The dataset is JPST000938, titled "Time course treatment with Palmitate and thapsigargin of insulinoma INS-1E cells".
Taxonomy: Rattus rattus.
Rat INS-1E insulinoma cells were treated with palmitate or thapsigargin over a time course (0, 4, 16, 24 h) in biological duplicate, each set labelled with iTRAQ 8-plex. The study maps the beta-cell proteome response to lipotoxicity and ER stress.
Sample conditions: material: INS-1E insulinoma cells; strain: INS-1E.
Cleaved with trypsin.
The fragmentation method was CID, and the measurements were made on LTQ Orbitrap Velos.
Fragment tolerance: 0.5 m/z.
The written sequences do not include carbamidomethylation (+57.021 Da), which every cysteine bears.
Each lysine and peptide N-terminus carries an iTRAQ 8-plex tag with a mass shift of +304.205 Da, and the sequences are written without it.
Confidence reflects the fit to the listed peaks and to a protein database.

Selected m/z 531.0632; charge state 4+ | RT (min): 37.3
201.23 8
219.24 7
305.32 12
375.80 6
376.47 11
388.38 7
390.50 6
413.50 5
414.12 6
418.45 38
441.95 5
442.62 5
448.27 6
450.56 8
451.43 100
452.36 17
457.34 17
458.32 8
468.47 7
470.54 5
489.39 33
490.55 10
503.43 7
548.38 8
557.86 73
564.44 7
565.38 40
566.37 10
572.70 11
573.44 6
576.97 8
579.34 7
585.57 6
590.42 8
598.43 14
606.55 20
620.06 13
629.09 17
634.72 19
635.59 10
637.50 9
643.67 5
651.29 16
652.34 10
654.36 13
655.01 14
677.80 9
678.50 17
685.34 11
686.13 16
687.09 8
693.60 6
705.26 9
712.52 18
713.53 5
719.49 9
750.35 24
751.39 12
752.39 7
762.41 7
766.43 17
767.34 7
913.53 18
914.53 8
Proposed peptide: AITEEEKNFK
Estimated probability: 99%
Modified residues: only the fixed ones | Molecular formula: C74[13C]21H157N22[15N]3O28 | Calculated mass: 2120.2245 Da | Error: -0.4 ppm | Share of listed intensity explained: 28% | Cleavages seen: 7 of 9 | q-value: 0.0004 | Residues whose order the peaks leave open: I2-T3, E6-K7
Marked peaks:
201.23 8 ?
219.24 7 ?
305.32 12 ?
375.80 6 ?
376.47 11 b1
388.38 7 ?
390.50 6 ?
413.50 5 ?
414.12 6 ?
418.45 38 ?
441.95 5 ?
442.62 5 ?
448.27 6 ?
450.56 8 ?
451.43 100 y1
452.36 17 y1+i
457.34 17 ?
458.32 8 ?
468.47 7 ?
470.54 5 ?
489.39 33 b2 or b6^2
490.55 10 ?
503.43 7 ?
548.38 8 ?
557.86 73 ?
564.44 7 ?
565.38 40 ?
566.37 10 ?
572.70 11 ?
573.44 6 ?
576.97 8 ?
579.34 7 ?
585.57 6 ?
590.42 8 b3
598.43 14 y2
606.55 20 ?
620.06 13 ?
629.09 17 ?
634.72 19 ?
635.59 10 ?
637.50 9 y5^2
643.67 5 ?
651.29 16 ?
652.34 10 ?
654.36 13 ?
655.01 14 ?
677.80 9 ?
678.50 17 ?
685.34 11 ?
686.13 16 ?
687.09 8 ?
693.60 6 ?
705.26 9 ?
712.52 18 y3
713.53 5 y3+i
719.49 9 b4
750.35 24 ?
751.39 12 ?
752.39 7 ?
762.41 7 b8^2
766.43 17 y7^2
767.34 7 ?
913.53 18 ?
914.53 8 ?